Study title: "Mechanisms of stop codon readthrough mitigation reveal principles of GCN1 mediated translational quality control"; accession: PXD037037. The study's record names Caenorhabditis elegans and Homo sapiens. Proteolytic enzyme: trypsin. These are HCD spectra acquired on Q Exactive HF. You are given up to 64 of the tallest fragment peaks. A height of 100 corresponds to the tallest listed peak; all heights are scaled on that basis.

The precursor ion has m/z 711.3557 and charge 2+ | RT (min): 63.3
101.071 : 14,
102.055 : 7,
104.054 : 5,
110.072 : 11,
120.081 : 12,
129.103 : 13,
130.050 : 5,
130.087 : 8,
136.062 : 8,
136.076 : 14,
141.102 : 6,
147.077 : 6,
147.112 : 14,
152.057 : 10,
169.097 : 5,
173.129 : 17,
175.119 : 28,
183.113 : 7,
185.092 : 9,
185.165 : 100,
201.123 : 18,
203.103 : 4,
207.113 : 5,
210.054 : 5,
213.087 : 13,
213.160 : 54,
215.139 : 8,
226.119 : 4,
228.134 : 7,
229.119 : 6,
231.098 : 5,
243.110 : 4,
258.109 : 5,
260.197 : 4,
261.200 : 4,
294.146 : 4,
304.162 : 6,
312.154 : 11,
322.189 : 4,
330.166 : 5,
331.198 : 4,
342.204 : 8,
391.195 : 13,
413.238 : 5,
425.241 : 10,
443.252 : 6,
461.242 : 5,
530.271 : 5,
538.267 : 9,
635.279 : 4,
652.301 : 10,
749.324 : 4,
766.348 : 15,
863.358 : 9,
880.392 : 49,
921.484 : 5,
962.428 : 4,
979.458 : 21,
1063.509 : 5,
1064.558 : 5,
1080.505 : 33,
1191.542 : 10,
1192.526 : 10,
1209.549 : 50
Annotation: 102.06 imm E, 120.08 imm F, 173.13 internal TV-CO, 175.12 y1, 183.11 internal TV-H2O, 185.17 a2, 201.12 internal TV, 203.10 internal ET-CO, 213.09 internal ET-H2O, 213.16 b2, 229.12 internal VE, 231.10 internal ET, 304.16 y2, 312.15 internal VET-H2O, 330.17 internal VET, 342.20 b3, 391.20 y3, 425.24 b4-H2O, 443.25 b4, 538.27 y4, 635.28 y5-NH3, 652.30 y5, 749.32 y6-NH3, 766.35 y6, 863.36 y7-NH3, 880.39 y7, 962.43 y8-NH3, 979.46 y8, 1080.51 y9, 1191.54 y10-H2O, 1192.53 y10-NH3, 1209.55 y10
Possible peptides: {"LVETVNNNFSER": "firm, 99%"}
Modifications: none; Chemical formula: C60H96N18O22; Cleavages seen: 10 of 11; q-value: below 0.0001; Protein's organism: Caenorhabditis elegans; Observed mass: 1420.697 Da; Order not fixed by the main ion series: L1-V2